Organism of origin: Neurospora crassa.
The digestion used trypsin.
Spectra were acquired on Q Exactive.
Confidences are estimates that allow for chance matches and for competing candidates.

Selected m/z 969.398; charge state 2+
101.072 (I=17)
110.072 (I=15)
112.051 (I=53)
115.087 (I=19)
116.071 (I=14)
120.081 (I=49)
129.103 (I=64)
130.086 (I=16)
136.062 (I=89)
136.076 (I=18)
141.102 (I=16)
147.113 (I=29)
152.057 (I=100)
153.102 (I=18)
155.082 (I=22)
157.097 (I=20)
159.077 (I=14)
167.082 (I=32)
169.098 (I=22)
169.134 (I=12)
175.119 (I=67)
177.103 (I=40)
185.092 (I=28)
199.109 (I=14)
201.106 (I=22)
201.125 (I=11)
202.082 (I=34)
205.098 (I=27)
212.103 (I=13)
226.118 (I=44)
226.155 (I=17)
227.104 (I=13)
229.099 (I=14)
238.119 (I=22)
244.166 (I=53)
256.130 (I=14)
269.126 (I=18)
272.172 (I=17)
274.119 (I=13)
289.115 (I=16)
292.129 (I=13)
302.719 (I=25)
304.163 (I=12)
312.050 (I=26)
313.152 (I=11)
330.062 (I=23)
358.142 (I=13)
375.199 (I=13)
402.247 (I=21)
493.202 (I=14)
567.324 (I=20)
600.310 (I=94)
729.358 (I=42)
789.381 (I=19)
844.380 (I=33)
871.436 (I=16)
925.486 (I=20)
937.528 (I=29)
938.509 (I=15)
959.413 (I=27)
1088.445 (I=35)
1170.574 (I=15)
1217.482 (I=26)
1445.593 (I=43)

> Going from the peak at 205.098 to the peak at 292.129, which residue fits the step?
The difference is 87.031, which corresponds to serine (S), residue mass 87.032.

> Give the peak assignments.
175.119 y1 +R | 304.163 y2 +E | 375.199 y3 +A | 600.310 y5 +PQ | 729.358 y6 +E | 844.380 y7 +D | 959.413 y8 +D | 1088.445 y9 +E | 1217.482 y10 +E | 1445.593 y12 +PM | 205.098 b2 +GF | 292.129 b3 +S | 493.202 b5 +NS | 274.119 b3-H2O | 177.103 a2 | 289.115 internal SNS | 358.142 internal PME | 101.072 Q immonium | 120.081 F immonium

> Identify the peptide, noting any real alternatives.
GFSNSPMEEDDEPQAER
Estimated probability: 99%

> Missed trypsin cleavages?
It has none.

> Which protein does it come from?
DnaJ family protein (NCU07414, Q7S1F9), residues 392 to 408.

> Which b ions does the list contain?
b2, b3 and b5.

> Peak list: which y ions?
y1, y2, y3, y5, y6, y7, y8, y9, y10 and y12.